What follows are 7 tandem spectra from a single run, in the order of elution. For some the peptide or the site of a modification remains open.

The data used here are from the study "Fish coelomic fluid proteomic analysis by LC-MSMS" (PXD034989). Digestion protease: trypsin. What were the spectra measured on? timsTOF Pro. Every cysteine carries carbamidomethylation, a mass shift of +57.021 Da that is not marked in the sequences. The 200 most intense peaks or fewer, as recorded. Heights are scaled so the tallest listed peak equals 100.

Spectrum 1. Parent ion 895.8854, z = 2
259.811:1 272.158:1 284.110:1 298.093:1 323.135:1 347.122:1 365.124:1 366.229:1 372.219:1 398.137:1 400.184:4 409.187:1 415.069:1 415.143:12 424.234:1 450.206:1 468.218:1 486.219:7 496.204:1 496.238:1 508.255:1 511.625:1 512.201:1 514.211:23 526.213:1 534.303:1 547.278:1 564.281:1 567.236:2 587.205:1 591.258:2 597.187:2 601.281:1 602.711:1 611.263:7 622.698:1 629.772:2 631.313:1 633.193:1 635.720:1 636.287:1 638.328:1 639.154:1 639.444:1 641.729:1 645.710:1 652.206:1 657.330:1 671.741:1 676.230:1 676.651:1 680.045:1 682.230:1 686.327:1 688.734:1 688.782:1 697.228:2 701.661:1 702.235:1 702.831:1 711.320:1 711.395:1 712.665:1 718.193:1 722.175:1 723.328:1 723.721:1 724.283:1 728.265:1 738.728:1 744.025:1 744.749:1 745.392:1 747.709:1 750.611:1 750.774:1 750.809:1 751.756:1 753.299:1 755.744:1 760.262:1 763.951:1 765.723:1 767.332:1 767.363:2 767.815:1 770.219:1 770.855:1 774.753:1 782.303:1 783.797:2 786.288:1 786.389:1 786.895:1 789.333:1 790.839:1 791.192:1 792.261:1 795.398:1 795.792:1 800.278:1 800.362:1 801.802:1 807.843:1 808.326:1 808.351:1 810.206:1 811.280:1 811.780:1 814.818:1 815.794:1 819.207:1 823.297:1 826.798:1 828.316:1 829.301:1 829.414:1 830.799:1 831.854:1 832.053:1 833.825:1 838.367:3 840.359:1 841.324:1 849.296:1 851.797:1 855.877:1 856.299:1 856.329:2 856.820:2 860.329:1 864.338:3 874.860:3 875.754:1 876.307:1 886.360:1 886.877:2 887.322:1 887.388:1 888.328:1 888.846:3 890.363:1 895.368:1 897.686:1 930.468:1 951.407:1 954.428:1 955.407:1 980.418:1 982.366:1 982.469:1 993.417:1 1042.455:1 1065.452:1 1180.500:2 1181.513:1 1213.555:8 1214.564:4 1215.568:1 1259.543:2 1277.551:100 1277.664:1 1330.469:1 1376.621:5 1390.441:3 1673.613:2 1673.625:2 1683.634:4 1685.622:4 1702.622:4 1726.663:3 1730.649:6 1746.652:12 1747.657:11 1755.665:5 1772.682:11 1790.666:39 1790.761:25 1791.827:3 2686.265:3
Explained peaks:
  1277.551 y10
  1790.761 prec
  514.211 b5
  415.143 b4
  1213.555 y10-CH4SO
  486.219 a5
  611.263 b6
  1376.621 y11
  1214.564 y10-CH4SO isotope
  838.367 y14^2
  1180.500 y9
  1259.543 y10-H2O
  886.877 prec-H2O^2
  567.236 int(PPENE)
  840.359 y6
  711.320 y5
  496.204 b5-H2O
  1181.513 y9 isotope
  1215.568 y10-CH4SO 2nd isotope
  450.206 y3
  951.407 b9
  496.238 int(PSDVP)
Call: DPSDVPPENENFM[+15.9949]QR, 0.90

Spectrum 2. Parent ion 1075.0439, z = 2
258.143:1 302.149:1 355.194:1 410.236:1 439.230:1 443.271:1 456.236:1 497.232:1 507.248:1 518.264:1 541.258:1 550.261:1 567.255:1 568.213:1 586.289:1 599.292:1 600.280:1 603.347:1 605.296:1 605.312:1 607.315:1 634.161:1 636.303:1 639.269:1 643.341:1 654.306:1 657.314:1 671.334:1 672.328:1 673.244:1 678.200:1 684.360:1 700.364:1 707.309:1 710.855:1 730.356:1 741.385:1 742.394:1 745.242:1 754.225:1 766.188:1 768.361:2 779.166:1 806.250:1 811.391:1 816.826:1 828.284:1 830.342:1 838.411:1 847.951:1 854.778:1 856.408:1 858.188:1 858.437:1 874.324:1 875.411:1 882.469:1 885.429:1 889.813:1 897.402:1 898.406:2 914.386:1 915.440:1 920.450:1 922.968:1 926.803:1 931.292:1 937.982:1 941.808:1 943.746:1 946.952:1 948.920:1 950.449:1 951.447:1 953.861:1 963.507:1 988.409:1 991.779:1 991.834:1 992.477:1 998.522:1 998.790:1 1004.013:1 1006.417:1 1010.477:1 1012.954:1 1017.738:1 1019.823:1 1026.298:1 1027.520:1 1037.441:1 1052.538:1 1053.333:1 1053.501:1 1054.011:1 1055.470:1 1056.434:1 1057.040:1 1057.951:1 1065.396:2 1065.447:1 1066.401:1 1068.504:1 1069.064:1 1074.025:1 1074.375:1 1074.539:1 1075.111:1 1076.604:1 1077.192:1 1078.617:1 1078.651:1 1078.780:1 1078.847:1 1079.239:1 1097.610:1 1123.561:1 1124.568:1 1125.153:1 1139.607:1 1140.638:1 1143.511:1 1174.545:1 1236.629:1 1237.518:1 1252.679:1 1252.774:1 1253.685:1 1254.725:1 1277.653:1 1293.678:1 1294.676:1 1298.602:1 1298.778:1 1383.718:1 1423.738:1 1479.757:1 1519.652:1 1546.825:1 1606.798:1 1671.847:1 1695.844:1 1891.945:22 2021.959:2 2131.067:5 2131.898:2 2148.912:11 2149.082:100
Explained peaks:
  2149.082 prec
  1891.945 y17
  768.361 y6
  897.402 y7
  856.408 b9
  1139.607 b12
  605.296 y5
  671.334 b7
  1123.561 y9
  1253.685 b13 isotope
  1252.679 b13
  355.194 b4
  258.143 b3
  643.341 a7
  518.264 y4
  654.306 b7-NH3
  1293.678 y11
  992.477 y8-H2O
Call: SGIPTSQGQGLLLEYSTNQR, 0.90

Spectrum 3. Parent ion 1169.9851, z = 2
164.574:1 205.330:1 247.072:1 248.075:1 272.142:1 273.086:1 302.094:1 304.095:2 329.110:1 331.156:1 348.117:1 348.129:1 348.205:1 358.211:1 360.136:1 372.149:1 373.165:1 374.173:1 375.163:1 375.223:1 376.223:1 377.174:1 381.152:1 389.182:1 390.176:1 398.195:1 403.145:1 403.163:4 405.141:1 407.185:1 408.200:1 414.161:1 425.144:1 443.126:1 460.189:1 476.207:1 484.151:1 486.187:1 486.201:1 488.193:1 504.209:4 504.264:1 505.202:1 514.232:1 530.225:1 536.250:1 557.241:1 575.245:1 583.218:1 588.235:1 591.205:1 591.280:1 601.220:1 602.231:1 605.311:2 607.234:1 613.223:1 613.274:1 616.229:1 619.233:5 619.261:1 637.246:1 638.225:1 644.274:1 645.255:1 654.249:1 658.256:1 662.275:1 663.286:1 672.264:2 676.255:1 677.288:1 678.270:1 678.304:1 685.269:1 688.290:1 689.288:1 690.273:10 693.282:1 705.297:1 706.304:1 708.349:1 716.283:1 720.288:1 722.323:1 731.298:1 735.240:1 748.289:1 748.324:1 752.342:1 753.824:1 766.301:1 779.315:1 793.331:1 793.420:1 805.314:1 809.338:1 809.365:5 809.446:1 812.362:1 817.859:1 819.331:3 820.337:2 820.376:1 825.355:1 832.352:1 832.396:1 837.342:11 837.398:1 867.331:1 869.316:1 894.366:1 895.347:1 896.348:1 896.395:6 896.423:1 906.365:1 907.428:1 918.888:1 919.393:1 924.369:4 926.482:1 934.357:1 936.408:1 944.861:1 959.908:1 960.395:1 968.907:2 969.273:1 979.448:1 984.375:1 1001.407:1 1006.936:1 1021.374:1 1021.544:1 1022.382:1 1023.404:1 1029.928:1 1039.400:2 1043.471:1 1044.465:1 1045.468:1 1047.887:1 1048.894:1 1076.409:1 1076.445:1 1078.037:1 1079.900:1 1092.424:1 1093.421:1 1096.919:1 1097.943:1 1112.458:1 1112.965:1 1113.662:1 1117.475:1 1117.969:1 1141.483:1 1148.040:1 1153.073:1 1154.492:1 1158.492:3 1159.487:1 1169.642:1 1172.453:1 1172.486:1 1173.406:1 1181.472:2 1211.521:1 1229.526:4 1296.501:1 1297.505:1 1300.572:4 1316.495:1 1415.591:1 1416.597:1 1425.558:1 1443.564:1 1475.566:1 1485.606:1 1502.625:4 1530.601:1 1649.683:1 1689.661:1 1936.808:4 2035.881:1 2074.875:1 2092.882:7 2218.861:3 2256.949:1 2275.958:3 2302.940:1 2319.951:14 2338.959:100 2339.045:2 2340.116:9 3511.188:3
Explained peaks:
  2338.959 prec
  837.342 b8
  690.273 b7
  2092.882 y20
  896.395 y8
  809.365 y7
  619.233 b6
  1229.526 y11
  1300.572 y12
  924.369 b9
  1936.808 y18
  1502.625 y14
  504.209 b5
  403.163 b4
  819.331 b8-H2O
  1158.492 y10
  1181.472 b12
  304.095 b3
  605.311 y5
  1039.400 b10
  672.264 b7-H2O
  968.907 y18^2
  820.337 b8-H2O isotope
  1443.564 b14
  1043.471 y9
  752.342 y6
  1415.591 y13
  2074.875 y20-H2O
  1159.487 y10 isotope
  1296.501 b13
  504.264 y4
  601.220 b6-H2O
  832.396 y8-CH4SO
  375.223 y3
  2035.881 y19
  486.201 b5-H2O
  662.275 a7
  1092.424 b11-H2O
  1530.601 b15
  825.355 y15^2
  389.182 int(MGVT)
  959.908 y18-H2O^2
  1416.597 y13 isotope
  1649.683 y15
  1093.421 b11-H2O isotope
  360.136 int(TEE)
  960.395 y18-NH3^2
  1425.558 b14-H2O
  1112.965 y21^2 isotope
  1297.505 b13 isotope
  906.365 b9-H2O
  376.223 y3 isotope
  247.072 b2
  1211.521 y11-H2O
  1021.374 b10-H2O
  1112.458 y21^2
  1022.382 b10-H2O isotope
  1485.606 y14-NH3
Call: DMGVTDAFSDAADFSGM[+15.9949]TEEVK, 0.99

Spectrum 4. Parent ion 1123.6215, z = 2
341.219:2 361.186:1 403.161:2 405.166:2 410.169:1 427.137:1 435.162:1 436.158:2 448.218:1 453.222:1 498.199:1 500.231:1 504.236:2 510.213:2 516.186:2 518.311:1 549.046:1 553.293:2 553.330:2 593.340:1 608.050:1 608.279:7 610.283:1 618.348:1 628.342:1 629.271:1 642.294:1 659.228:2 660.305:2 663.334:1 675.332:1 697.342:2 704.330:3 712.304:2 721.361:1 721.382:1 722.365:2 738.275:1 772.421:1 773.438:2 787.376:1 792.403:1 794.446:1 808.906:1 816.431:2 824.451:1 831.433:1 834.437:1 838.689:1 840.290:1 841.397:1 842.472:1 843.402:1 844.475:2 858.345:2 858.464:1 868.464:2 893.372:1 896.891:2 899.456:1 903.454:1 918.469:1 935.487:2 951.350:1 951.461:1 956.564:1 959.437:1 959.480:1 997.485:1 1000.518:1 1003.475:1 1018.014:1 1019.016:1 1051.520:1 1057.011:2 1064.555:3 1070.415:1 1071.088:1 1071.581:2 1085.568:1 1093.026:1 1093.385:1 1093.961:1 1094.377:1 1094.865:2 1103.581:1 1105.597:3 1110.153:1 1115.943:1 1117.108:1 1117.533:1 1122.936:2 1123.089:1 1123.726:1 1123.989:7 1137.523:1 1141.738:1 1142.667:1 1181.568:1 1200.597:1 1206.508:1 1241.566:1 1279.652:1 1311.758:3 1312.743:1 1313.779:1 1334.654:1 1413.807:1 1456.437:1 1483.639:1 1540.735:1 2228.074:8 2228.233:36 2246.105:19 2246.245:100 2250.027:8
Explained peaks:
  2246.245 prec
  608.279 b6
  1105.597 b11
  1311.758 y13
  704.330 b7-NH3
  341.219 y3
  935.487 b9
  553.293 b11^2
  816.431 b8-H2O
  918.469 b9-NH3
  435.162 b4-NH3
  842.472 y8
  721.361 b7
  834.437 b8
Call: QHDAGVLITGLSVLPGYAIPPK, 0.60

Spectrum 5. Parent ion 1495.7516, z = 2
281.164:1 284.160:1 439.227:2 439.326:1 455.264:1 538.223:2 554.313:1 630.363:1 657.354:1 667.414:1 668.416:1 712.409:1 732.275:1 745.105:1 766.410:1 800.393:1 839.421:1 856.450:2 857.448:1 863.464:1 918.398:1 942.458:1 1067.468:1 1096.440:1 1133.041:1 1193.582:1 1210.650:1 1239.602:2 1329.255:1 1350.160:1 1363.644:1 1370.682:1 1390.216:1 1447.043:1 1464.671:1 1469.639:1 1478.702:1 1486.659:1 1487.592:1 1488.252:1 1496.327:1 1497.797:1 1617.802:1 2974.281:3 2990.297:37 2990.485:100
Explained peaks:
  2990.485 prec
  538.223 y4
  856.450 b8
  439.227 b4-H2O
  1370.682 b13
  1210.650 b12
  657.354 b6
  863.464 y7
  857.448 b8 isotope
  1193.582 y10
  839.421 b8-NH3
Call: NTLQLSAQPGSLCGLSAVDQSVLIM[+15.9949]ESR, 0.60

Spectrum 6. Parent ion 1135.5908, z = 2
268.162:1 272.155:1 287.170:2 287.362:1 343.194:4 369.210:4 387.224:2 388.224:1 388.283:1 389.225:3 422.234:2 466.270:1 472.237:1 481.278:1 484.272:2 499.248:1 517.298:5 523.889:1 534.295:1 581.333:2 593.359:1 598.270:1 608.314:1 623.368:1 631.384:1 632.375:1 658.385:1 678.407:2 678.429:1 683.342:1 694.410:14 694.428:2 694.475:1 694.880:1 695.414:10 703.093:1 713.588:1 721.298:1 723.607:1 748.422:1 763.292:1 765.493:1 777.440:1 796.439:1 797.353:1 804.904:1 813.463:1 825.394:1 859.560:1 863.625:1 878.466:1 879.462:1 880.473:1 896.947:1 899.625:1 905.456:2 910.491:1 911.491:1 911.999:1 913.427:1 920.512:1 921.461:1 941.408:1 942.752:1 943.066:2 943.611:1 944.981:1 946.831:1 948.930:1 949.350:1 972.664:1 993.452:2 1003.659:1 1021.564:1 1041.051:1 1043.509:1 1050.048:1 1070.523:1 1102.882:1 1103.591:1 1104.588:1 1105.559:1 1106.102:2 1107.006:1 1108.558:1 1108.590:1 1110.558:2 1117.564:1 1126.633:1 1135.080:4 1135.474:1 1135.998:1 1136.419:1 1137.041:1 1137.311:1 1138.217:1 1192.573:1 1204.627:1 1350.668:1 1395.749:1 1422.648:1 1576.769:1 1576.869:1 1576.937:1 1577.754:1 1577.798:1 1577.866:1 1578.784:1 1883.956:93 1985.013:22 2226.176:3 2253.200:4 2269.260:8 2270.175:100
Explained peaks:
  2270.175 prec
  1883.956 y16
  1985.013 y17
  694.410 b7
  517.298 y4
  369.210 b4-H2O
  484.272 b5
  387.224 b4
  581.333 b6
  598.270 int(PEEIE)
  268.162 b3-H2O
  466.270 b5-H2O
  1103.591 prec-CH4SO^2
  472.237 int(TLEQ)
  1041.051 y18-NH3^2
  1350.668 y11
  1576.769 y13
  388.224 b4 isotope
  1204.627 y10-NH3
  878.466 y7
  920.512 b9
  1108.558 y9
Call: ATITPPLPEEIETM[+15.9949]TLEQLK, 0.90

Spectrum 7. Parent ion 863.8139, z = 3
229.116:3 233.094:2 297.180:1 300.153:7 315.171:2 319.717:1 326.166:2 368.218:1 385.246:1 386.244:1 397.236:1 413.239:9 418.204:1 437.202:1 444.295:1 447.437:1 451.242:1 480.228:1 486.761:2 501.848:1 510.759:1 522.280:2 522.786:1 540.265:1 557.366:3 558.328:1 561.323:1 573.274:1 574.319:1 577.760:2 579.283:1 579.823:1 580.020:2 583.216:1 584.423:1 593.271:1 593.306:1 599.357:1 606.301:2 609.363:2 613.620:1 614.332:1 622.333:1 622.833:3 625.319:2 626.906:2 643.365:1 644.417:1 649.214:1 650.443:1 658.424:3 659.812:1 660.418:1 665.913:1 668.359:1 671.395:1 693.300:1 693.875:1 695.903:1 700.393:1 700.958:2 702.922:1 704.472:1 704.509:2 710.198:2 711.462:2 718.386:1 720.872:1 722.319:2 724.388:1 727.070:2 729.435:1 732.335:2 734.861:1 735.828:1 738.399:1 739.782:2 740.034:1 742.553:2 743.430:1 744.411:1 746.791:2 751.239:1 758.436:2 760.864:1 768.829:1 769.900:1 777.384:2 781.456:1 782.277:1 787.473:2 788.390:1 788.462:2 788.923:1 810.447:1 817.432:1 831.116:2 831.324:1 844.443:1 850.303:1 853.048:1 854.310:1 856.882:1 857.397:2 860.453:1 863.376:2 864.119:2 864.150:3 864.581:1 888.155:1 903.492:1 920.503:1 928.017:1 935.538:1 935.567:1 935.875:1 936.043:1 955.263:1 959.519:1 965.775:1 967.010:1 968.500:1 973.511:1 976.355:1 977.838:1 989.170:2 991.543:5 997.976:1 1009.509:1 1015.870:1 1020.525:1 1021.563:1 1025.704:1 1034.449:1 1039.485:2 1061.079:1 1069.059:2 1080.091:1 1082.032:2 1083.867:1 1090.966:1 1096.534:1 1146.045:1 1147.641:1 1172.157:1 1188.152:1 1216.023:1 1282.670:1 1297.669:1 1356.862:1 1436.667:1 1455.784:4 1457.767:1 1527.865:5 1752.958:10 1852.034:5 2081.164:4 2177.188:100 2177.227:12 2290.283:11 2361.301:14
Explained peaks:
  2177.188 y20
  2361.301 y22
  2290.283 y21
  1752.958 y16
  413.239 b4
  300.153 b3
  1852.034 y17
  1455.784 b14
  658.424 y6
  229.116 b2
  557.366 y5
  787.473 y7
  609.363 b6
  385.246 a4
  1021.563 y9
  1080.091 y20-H2O^2
  738.399 b7
  444.295 y4
  1172.157 y22-H2O^2
Call: VEALPVEVPEHIAALSFETLAVVR, 0.99